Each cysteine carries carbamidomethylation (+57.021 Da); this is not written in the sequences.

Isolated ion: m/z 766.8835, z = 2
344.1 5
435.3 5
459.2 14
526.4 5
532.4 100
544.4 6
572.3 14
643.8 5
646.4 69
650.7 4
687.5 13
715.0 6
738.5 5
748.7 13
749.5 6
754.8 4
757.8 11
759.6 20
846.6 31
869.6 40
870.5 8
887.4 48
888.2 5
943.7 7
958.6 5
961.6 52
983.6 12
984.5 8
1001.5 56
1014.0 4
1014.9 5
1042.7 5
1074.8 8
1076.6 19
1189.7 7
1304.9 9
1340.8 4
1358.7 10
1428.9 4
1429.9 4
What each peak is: y3 (435.3) | y4 (532.4) | y5 (646.4) | y6 (759.6) | y7 (846.6) | y8 (961.6) | y9 (1074.8) | y10 (1189.7) | y11 (1304.9) | b4 (459.2) | b5 (572.3) | b6 (687.5) | b8 (887.4) | b9 (1001.5) | b12 (1358.7) | y8-18 (943.7) | b9-18 (983.6) | b12-18 (1340.8) | a5 (544.4) | prec-18^2+ (757.8) | b8 M+1 (888.2)
Best match: DIDDLDSLNPFLR (prob. 99%)
Chemical formula: C67H105N17O24; Calculated monoisotopic mass: 1531.7518 Da; Error: +0.4 ppm; Matched intensity: 76%; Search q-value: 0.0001; Protein's organism: Bacillus subtilis; Observed mass: 1531.752 Da; Residues the ladder does not order: D1-I2, F11-L12

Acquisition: Sample source (organism): Bacillus subtilis subsp. subtilis str. 168. The sample: strain: 168 trp+; material: cells; extract: trypsin digest; method: LTQ Orbitrap Elite, CID. Proteins were digested with trypsin. Fragmentation used: CID. MS2 resolution: low (0.5 m/z tolerance).